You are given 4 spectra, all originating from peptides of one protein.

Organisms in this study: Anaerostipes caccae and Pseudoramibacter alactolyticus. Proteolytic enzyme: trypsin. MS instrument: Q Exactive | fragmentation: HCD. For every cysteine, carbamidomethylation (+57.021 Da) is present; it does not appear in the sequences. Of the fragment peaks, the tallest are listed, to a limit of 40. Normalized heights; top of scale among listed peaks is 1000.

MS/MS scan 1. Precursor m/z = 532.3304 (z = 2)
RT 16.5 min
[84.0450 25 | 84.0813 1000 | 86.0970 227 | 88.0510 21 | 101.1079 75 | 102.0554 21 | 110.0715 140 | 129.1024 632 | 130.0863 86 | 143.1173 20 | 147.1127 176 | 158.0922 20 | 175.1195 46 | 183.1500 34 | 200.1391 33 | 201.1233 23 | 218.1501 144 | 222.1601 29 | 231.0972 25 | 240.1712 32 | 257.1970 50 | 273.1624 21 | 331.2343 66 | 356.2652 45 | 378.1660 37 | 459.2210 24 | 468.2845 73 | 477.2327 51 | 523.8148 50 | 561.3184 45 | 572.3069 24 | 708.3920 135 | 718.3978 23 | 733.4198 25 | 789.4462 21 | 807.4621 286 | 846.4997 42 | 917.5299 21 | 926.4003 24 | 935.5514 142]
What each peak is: {"147.1127": "y1", "218.1501": "y2", "331.2343": "y3", "561.3184": "y5", "708.3920": "y6", "807.4621": "y7", "935.5514": "y8", "468.2845": "y8(2+)", "257.1970": "b2", "356.2652": "b3", "733.4198": "b6", "846.4997": "b7", "129.1024": "y1-H2O", "130.0863": "y1-NH3", "200.1391": "y2-H2O", "201.1233": "y2-NH3", "789.4462": "y7-H2O", "240.1712": "b2-NH3", "101.1079": "a1", "523.8148": "p-NH3(2+)", "231.0972": "internal TE", "378.1660": "internal FTE", "477.2327": "internal VFTE", "84.0450": "imm. E-H2O", "84.0813": "imm. K-NH3", "86.0970": "imm. L/I", "102.0554": "imm. E"}
Leading candidate: KKVFTEIAK (99%)

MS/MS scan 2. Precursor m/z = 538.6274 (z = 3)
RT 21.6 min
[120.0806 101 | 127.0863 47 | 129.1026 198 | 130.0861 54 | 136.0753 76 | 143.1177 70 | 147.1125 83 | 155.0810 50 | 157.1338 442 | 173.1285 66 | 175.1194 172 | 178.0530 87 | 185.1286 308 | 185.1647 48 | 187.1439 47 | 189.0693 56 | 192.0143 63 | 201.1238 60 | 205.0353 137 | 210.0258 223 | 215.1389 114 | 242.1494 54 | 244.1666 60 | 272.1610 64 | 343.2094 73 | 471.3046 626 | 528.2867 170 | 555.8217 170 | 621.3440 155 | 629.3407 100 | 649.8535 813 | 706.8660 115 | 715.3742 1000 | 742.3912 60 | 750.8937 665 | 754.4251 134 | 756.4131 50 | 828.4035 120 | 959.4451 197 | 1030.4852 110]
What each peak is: {"175.1194": "y1", "343.2094": "y3", "471.3046": "y4", "754.4251": "y7", "555.8217": "y10(2+)", "621.3440": "y11(2+)", "649.8535": "y12(2+)", "715.3742": "y13(2+)", "750.8937": "y14(2+)", "185.1286": "b2", "706.8660": "y13-NH3(2+)", "157.1338": "a2", "173.1285": "internal SL-CO", "189.0693": "internal MG", "201.1238": "internal SL"}
Leading candidate: LAMGMSLRPADKPAR (99%)

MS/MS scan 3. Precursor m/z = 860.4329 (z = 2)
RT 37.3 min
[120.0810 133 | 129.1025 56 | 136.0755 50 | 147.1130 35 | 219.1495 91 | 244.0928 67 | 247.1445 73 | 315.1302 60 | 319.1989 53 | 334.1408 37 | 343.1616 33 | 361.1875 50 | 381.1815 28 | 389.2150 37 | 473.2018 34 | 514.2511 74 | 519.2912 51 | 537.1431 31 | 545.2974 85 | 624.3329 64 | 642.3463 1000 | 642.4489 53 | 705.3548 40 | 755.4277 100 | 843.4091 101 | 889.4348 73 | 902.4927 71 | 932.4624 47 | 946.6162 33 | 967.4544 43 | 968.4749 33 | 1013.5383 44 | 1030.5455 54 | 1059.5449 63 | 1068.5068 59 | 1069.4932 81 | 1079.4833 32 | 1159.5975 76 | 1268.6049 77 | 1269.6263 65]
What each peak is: {"147.1130": "y1", "319.1989": "y3", "545.2974": "y5", "642.3463": "y6", "755.4277": "y7", "902.4927": "y8", "1030.5455": "y9", "1159.5975": "y10", "247.1445": "b2", "361.1875": "b3", "129.1025": "y1-H2O", "624.3329": "y6-H2O", "1013.5383": "y9-NH3", "473.2018": "b4-NH3", "219.1495": "a2", "244.0928": "internal NE", "315.1302": "internal NEA", "343.1616": "internal VNE", "120.0810": "imm. F"}
Leading candidate: FVNEAEQFIPPETAK (99%)

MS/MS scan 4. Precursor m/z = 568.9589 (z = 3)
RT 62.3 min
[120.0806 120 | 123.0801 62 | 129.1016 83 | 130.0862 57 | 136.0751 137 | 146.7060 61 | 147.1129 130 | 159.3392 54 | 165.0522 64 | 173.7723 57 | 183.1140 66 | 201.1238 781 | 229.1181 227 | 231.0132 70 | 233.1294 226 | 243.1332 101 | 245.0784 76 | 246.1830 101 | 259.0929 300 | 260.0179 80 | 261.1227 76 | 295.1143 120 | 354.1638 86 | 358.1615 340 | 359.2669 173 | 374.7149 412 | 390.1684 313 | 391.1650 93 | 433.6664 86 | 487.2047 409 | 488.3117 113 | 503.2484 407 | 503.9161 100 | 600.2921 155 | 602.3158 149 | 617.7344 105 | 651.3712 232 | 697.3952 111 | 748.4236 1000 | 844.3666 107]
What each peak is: {"147.1129": "y1", "246.1830": "y2", "359.2669": "y3", "488.3117": "y4", "651.3712": "y5", "748.4236": "y6", "374.7149": "y6(2+)", "229.1181": "b2", "358.1615": "b3", "487.2047": "b4", "600.2921": "b5", "844.3666": "b7", "129.1016": "y1-H2O", "130.0862": "y1-NH3", "201.1238": "a2", "233.1294": "internal PY-CO", "243.1332": "internal LE", "245.0784": "internal ED", "259.0929": "internal EE", "261.1227": "internal PY", "390.1684": "internal PYE", "503.2484": "internal LPYE", "602.3158": "internal PYELV", "136.0751": "imm. Y"}
Leading candidate: DLEEIEDLPYELVK (99%)

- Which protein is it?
  4Fe-4S binding domain protein (ANACAC_03651, B0MJ46, Anaerostipes caccae).

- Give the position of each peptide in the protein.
  KKVFTEIAK (13-21), DLEEIEDLPYELVK (28-41), LAMGMSLRPADKPAR (64-78), FVNEAEQFIPPETAK (480-494).

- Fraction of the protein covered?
  The peptides cover 53 of the 495 residues, i.e. 11%.